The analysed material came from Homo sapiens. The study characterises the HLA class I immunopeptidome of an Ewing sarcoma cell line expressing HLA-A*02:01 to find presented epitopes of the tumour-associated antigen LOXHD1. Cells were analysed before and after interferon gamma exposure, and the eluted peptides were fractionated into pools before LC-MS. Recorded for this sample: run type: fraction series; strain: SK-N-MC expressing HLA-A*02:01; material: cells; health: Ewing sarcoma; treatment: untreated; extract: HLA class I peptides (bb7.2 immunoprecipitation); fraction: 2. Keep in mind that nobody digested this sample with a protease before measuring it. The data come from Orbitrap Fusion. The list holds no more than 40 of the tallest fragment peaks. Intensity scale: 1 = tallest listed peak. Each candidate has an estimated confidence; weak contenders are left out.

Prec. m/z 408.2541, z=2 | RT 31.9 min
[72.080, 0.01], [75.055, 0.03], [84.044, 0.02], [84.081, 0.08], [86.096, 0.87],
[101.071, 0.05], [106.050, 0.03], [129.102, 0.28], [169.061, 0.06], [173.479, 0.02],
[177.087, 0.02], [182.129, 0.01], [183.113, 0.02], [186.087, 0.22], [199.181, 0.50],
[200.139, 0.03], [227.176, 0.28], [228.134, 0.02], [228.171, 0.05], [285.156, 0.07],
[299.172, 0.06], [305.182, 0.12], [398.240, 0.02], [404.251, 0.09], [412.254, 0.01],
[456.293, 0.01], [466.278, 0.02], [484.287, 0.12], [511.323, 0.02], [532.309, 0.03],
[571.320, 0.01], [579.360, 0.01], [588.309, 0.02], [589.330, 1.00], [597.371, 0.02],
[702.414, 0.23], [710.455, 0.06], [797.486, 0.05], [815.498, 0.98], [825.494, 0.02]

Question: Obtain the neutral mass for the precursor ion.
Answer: Computed: 814.494 Da. Method: (m/z − 1.00728) × 2.

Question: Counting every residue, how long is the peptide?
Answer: It has 8 residues.

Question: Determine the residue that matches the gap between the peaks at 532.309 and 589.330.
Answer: The distance between the peaks is 57.021, which fits the residue mass of glycine (G), 57.021.

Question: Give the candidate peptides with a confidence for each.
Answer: LLGQVKAS (firm)

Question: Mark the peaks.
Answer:
- imm. V, 72.080
- imm. Q-NH3, 84.044
- imm. K-NH3, 84.081
- imm. L/I, 86.096
- imm. Q, 101.071
- y1, 106.050
- y2, 177.087
- GQ internal, 186.087
- a2, 199.181
- KA internal, 200.139
- b2, 227.176
- QV internal, 228.134
- VK internal, 228.171
- GQV internal, 285.156
- LGQ internal, 299.172
- y3, 305.182
- LGQV internal, 398.240
- y4, 404.251
- b4, 412.254
- b5, 511.323
- y5, 532.309
- y6-H2O, 571.320
- y6, 589.330
- y7, 702.414
- b7, 710.455
- parent, 815.498